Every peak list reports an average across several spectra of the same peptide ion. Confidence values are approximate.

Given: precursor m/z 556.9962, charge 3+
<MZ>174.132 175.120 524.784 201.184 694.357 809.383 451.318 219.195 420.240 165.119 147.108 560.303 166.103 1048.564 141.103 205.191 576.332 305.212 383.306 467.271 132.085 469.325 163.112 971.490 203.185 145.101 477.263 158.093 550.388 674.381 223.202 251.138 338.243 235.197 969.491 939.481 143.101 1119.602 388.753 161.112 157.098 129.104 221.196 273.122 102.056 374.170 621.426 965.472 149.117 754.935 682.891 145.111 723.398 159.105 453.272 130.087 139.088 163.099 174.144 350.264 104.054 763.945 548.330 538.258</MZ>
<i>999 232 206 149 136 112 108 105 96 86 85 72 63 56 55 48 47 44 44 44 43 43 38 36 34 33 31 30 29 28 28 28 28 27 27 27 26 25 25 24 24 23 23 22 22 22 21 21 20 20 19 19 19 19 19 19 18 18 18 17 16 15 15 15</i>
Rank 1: (itraq8)-RETLEDAVK(itraq8)
Estimated confidence: firm
Modified residues: an iTRAQ 8-plex tag on the N-terminus and an iTRAQ 8-plex tag on K9; Chemical formula: C58[13C]14H125N19[15N]2O23; Share of listed intensity explained: 17%; Backbone bonds with an ion: 4 of 8
Matched peaks: 451.318 is y1; 550.388 is y2; 621.426 is y3; 467.271 is b5++; 1048.564 is b6; 524.784 is b6++; 1119.602 is b7; 560.303 is b7++; 674.381 is b3-NH3; 102.056 is immonium E; 305.212 is cleaved tag

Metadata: Sample source (organism): Escherichia coli. Peptide fragmentation: HCD.